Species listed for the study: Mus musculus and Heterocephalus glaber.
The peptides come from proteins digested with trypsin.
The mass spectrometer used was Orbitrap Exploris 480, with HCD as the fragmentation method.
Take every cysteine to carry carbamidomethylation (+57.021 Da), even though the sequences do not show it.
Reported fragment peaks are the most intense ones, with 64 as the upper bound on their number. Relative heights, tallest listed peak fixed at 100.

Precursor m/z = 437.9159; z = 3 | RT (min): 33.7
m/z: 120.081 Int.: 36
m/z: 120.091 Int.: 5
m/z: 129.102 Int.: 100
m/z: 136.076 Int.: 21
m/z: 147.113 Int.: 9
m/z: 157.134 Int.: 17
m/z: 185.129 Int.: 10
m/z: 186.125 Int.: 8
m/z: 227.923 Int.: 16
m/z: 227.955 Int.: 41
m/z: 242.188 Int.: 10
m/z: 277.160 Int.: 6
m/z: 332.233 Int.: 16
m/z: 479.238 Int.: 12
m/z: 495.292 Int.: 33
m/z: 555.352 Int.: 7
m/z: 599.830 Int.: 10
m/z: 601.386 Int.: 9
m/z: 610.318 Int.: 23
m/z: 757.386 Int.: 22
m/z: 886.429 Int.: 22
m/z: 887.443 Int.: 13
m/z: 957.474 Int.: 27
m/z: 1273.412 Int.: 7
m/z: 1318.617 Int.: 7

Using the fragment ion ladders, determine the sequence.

For precursor m/z 437.9159 and charge 3+: neutral mass 1310.726 Da.

Reading from the C-terminal end, the y series starts at water plus a proton (19.018):
y1 147.113: +128.095 = K
y3 332.233: +185.120 = a mass that would fit G + K
y4 495.292: +163.059 = Y
y5 610.318: +115.026 = D
y6 757.386: +147.068 = F
y7 886.429: +129.043 = E
y8 957.474: +71.045 = A
Subtracting the last y ion from MH+: 354.26 = an unresolved gap

b-ion ladder, read starting at the N-terminus, from a single proton (1.007):
b2 242.188: +241.181 = a mass that would fit K + L/I
b ion 555.352: +313.164 = an unresolved gap

b 242.188 plus y 957.474 differs from the neutral mass plus two protons by 113.08 = L/I

Partial sequence: [241.181 Da]LAEFDY[185.120 Da]K. Read L as L or I.

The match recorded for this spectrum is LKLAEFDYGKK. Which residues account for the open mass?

241.181 Da is LK, whose residues add up to 241.179.
185.120 Da is GK, whose residues add up to 185.116.
The peptide's calculated mass is 1310.723 Da.

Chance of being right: 99%
Peak identities: 120.08 -> immonium F | 129.10 -> y1-18 | 136.08 -> immonium Y | 147.11 -> y1 | 157.13 -> int(LA-28) | 185.13 -> int(LA) | 186.13 -> int(GK) | 242.19 -> b2 | 332.23 -> y3 | 479.24 -> y8^2 | 495.29 -> y4 | 555.35 -> b5 | 599.83 -> y10^2 | 610.32 -> y5 | 757.39 -> y6 | 886.43 -> y7 | 957.47 -> y8